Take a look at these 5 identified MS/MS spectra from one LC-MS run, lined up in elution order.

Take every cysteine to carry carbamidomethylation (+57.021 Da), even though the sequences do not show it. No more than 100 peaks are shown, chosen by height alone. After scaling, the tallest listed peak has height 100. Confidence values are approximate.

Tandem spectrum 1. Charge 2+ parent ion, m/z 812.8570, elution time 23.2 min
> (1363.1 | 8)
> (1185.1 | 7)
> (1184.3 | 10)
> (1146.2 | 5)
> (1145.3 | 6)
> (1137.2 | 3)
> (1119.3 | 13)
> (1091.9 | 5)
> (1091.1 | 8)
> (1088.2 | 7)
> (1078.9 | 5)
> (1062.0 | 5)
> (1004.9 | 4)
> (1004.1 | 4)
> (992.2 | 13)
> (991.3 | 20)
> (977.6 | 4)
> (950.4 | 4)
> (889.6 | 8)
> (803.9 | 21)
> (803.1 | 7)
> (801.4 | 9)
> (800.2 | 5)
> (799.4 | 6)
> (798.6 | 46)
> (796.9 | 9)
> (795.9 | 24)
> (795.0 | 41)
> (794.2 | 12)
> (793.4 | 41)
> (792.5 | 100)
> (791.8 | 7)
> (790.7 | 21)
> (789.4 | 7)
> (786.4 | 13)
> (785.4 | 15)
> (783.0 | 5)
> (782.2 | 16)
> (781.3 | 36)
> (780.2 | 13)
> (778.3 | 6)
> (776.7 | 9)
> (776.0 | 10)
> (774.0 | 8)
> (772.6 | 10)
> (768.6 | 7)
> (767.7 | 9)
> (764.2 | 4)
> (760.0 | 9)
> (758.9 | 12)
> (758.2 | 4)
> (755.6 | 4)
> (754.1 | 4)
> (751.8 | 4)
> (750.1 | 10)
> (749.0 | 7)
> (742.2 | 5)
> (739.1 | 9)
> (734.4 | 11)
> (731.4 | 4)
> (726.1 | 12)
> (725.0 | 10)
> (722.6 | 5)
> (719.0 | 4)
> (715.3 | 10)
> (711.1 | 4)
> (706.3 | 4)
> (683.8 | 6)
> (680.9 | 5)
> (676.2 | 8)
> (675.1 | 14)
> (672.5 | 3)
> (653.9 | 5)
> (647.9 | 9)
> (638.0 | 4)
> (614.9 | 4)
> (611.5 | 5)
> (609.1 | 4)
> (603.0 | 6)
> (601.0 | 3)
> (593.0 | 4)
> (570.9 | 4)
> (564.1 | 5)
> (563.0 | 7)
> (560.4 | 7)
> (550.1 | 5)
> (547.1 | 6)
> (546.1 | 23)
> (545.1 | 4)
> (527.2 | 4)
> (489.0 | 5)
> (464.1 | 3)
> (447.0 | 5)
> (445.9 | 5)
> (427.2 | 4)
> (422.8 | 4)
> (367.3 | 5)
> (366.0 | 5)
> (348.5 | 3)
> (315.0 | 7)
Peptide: ASSSSNSDDVEGGGISR (prob. 0.90)
Elemental formula: C61H101N21O31; Precursor mass error: +1.4 ppm; Explained intensity: 10%; Cleavages seen: 2 of 16
Ion assignments: 675.1 -> y7 | 889.6 -> y9 | 950.4 -> b10 | 725.0 -> y15-H2O^2 | 1119.3 -> b12-NH3 | 546.1 -> y6 or y11^2 | 803.9 -> precursor-H2O^2 | 676.2 -> y7+i

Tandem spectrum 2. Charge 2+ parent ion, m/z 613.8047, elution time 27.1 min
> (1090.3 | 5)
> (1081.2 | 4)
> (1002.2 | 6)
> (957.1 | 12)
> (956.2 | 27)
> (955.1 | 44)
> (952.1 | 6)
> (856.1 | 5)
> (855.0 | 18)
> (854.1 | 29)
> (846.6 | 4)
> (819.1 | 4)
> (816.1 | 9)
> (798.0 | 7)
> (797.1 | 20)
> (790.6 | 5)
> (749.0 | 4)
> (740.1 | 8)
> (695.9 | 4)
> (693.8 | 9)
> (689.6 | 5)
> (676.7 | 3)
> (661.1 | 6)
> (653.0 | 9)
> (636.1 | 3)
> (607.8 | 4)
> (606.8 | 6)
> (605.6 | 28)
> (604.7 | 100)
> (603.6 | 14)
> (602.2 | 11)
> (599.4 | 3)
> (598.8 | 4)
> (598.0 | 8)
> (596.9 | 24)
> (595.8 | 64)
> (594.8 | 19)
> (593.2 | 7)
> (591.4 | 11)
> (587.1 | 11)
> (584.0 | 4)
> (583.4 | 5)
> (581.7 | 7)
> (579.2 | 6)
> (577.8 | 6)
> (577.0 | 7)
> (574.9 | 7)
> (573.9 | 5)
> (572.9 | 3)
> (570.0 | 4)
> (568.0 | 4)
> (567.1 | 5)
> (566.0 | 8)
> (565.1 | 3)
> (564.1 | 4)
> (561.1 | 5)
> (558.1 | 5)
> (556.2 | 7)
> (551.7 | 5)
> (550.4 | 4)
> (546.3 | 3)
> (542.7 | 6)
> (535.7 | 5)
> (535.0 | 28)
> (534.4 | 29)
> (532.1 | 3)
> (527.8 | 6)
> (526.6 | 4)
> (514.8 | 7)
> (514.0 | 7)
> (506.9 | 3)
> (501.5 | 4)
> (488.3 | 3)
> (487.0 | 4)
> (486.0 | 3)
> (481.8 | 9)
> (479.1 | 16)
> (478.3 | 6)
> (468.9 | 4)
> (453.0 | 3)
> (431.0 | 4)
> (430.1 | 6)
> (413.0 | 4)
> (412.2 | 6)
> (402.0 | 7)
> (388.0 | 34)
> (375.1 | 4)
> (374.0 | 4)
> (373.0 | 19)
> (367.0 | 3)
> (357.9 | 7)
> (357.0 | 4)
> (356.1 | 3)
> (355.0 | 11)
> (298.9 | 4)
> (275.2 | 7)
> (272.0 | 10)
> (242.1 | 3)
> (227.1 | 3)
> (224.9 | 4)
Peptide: SAITGGSSSGFGAK (prob. 0.99)
Elemental formula: C51H83N15O20; Precursor mass error: +0.8 ppm; Explained intensity: 40%; Cleavages seen: 9 of 13
Ion assignments: 479.1 -> y5 | 566.0 -> y6 | 653.0 -> y7 | 740.1 -> y8 | 797.1 -> y9 | 854.1 -> y10 | 955.1 -> y11 | 534.4 -> y12^2 | 272.0 -> b3 | 373.0 -> b4 | 430.1 -> b5 | 487.0 -> b6 | 661.1 -> b8 | 952.1 -> b11 | 355.0 -> b4-H2O | 402.0 -> a5 | 604.7 -> precursor-H2O^2 | 356.1 -> b4-H2O+i | 374.0 -> b4+i | 798.0 -> y9+i | 855.0 -> y10+i | 956.2 -> y11+i

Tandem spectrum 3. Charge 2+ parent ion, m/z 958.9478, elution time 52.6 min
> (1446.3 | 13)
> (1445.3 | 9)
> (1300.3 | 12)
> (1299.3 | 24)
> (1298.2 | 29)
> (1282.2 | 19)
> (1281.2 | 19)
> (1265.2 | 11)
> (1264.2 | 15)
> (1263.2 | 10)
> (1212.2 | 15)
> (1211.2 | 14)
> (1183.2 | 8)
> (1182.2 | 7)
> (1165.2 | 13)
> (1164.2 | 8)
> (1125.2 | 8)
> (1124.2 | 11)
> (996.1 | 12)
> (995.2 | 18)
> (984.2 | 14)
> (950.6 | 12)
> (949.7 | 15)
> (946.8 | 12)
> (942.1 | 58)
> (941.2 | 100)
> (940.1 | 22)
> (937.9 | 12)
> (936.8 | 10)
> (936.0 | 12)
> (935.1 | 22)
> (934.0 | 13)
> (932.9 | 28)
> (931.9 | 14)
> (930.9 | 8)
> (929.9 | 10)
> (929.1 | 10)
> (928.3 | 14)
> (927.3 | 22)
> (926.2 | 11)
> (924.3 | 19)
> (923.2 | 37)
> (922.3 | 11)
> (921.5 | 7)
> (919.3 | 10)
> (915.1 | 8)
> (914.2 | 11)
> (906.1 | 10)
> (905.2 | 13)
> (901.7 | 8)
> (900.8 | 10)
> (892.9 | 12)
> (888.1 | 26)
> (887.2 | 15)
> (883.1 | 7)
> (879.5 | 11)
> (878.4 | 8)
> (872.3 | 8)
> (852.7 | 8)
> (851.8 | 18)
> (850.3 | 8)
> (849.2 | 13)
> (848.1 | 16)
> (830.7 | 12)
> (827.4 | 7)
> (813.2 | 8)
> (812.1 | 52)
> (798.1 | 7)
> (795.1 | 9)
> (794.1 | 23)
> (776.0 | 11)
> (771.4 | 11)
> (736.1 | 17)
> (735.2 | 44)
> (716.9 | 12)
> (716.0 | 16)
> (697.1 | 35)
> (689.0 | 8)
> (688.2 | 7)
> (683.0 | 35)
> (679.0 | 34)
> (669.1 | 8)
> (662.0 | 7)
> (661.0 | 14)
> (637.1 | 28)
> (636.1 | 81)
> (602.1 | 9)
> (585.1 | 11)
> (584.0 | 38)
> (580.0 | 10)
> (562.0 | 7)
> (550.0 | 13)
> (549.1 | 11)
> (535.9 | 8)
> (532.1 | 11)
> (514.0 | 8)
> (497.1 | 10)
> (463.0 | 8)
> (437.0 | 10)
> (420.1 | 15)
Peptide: AATNNFSSEFIVSESGEK (prob. 0.99)
Elemental formula: C82H125N21O32; Precursor mass error: +0.6 ppm; Explained intensity: 31%; Cleavages seen: 11 of 17
Ion assignments: 420.1 -> y4 | 549.1 -> y5 | 636.1 -> y6 | 735.2 -> y7 | 848.1 -> y8 | 995.2 -> y9 | 1124.2 -> y10 | 1211.2 -> y11 | 1298.2 -> y12 | 1445.3 -> y13 | 923.2 -> y17^2 | 922.3 -> b9 | 1182.2 -> b11 | 602.1 -> b6-NH3 | 688.2 -> b7-H2O | 689.0 -> b7-NH3 | 776.0 -> b8-NH3 | 905.2 -> b9-NH3 | 1164.2 -> b11-H2O | 1165.2 -> b11-NH3 | 1264.2 -> b12-NH3 | 949.7 -> precursor-H2O^2 | 637.1 -> y6+i | 736.1 -> y7+i | 996.1 -> y9+i | 1125.2 -> y10+i | 1265.2 -> b12-NH3+i | 1299.3 -> y12+i

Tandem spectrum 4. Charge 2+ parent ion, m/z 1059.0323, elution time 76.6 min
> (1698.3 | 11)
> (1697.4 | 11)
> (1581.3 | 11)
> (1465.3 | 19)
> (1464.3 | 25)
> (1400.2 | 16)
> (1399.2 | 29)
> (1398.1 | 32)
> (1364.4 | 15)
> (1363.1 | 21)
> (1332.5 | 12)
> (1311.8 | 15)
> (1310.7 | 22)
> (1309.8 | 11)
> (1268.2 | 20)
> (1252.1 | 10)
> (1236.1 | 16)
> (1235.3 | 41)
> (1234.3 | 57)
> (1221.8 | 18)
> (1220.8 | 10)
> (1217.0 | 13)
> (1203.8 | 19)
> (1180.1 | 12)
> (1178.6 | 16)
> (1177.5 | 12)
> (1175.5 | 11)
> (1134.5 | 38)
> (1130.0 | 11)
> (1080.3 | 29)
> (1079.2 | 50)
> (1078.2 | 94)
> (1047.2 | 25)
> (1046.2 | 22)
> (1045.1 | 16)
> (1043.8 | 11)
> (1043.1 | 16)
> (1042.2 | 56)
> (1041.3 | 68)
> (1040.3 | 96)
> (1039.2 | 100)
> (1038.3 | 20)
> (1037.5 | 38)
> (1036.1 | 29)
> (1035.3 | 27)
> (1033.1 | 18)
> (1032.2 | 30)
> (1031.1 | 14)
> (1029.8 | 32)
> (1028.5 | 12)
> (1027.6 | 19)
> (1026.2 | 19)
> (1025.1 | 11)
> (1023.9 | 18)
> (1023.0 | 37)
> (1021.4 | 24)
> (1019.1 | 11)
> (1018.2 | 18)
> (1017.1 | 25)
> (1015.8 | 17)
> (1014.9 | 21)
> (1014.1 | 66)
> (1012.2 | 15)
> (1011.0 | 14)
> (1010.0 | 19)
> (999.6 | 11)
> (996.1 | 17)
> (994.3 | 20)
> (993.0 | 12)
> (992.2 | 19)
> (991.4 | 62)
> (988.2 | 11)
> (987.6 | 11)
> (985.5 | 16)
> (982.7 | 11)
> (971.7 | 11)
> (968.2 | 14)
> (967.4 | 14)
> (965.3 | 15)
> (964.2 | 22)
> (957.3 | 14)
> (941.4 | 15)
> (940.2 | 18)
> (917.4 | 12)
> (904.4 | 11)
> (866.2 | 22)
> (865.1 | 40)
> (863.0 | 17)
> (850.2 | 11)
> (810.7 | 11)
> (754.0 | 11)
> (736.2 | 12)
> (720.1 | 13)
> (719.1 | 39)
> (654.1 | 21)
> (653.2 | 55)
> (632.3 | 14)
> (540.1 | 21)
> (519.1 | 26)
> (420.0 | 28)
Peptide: (ac)-AAVQQITEGVNNMSIVDSAK (prob. 0.99)
Elemental formula: C88H149N25O33S; Precursor mass error: +1.4 ppm; Explained intensity: 30%; Cleavages seen: 11 of 19
Ion assignments: 420.0 -> y4 | 519.1 -> y5 | 719.1 -> y7 | 850.2 -> y8 | 964.2 -> y9 | 1078.2 -> y10 | 1177.5 -> y11 | 1234.3 -> y12 | 917.4 -> y17^2 | 540.1 -> b5 | 653.2 -> b6 | 940.2 -> b9 | 1039.2 -> b10 | 736.2 -> b7-H2O | 865.1 -> b8-H2O | 1021.4 -> b10-H2O | 654.1 -> b6+i | 720.1 -> y7+i | 965.3 -> y9+i | 1079.2 -> y10+i | 1235.3 -> y12+i

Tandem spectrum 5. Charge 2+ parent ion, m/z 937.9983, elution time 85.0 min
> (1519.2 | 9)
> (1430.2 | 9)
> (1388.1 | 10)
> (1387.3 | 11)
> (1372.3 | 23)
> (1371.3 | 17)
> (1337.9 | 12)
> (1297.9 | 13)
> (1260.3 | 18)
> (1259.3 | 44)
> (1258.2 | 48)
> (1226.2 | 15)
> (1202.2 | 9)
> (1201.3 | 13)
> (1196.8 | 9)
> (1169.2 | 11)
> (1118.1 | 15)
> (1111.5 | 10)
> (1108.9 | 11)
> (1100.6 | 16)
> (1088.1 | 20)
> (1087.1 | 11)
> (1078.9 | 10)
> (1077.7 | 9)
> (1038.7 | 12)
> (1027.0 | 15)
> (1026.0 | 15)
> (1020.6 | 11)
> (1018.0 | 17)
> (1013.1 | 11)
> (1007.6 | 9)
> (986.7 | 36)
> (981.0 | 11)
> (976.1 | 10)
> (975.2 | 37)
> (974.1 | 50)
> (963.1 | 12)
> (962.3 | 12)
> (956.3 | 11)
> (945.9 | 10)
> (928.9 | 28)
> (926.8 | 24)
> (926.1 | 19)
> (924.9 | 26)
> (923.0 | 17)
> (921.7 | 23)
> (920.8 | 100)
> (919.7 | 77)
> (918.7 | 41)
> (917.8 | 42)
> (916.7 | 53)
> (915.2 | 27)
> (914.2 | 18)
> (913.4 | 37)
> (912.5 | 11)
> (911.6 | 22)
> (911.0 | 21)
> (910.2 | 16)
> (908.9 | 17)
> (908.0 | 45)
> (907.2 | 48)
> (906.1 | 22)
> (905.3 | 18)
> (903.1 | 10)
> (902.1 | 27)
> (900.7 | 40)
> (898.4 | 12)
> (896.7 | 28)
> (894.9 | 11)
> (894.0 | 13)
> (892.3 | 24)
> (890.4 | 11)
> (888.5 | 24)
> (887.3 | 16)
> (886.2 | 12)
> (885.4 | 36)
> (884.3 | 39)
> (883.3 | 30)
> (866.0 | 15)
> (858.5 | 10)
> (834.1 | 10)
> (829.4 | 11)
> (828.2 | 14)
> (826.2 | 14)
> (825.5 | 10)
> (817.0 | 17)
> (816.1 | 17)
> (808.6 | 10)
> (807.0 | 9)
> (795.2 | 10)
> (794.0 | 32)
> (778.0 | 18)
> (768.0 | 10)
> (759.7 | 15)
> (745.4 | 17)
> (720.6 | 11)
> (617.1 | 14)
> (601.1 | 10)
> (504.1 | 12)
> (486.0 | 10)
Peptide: ENLFIGNISAAAEVLEGK (prob. 0.90)
Elemental formula: C83H135N21O28; Precursor mass error: +1.9 ppm; Explained intensity: 5%; Cleavages seen: 2 of 17
Ion assignments: 745.4 -> y7 | 504.1 -> b4 | 884.3 -> b8-NH3 | 928.9 -> precursor-H2O^2

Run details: Protein digestion was performed with trypsin. These are CID spectra. Fragment tolerance: 0.5 m/z.